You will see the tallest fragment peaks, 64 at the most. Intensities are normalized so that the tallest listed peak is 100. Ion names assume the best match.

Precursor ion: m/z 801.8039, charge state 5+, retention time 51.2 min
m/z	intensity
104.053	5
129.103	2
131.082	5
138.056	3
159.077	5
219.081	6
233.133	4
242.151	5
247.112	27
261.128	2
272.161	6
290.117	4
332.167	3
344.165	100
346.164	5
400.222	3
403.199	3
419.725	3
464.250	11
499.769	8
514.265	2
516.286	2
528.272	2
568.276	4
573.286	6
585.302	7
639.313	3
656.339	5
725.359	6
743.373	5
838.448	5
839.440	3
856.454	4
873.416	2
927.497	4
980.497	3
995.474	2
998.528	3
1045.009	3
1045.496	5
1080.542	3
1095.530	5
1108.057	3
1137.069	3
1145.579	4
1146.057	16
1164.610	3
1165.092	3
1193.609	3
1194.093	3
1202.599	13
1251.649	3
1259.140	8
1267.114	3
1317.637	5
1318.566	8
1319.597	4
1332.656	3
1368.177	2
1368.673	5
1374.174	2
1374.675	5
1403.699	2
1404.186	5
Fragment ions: y2 247.112, y3 344.165, y19^2+ 995.474, y20^2+ 1045.009, y24^2+ 1267.114, y25^2+ 1317.637, y26^2+ 1374.174, y35^3+ 1202.599, b2 159.077, b3 272.161, b4 400.222, b5 514.265, b6 585.302, b7 656.339, b8 743.373, b9 856.454, b10 927.497, b11 998.528, b12 1145.579, b6-17 568.276, b7-17 639.313, b8-18 725.359, b9-18 838.448, b9-17 839.440, a2 131.082, internal-AM[Oxidation] 219.081, internal-M[Oxidation]I-28 233.133, internal-LQ 242.151, internal-M[Oxidation]I 261.128, internal-AAM[Oxidation] 290.117, internal-AM[Oxidation]I 332.167, imm(M) 104.053, y26^2+ iso1 1374.675
Best hit: SALQNAASIAAM[Oxidation]ILTTETLVAEKPEKEKDTGMGGGMPPM
Confidence: very likely
Molecular formula: C169H286N44O59S4
Calculated mass: 4003.9615 Da
Matched intensity: 65%
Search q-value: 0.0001
Protein: Chaperonin GroEL (groEL, A0A1M6E6S5)
Location: 501-539
Order not shown by the fragments: S1-A2, T16-L19, A21-M36, P38-M39

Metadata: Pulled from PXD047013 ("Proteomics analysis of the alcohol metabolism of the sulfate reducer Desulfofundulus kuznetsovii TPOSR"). The sample derives from Desulfofundulus sp. TPOSR. Proteins were subjected to digestion with trypsin. Fragmentation was carried out by HCD, with Orbitrap Exploris 480 as the instrument.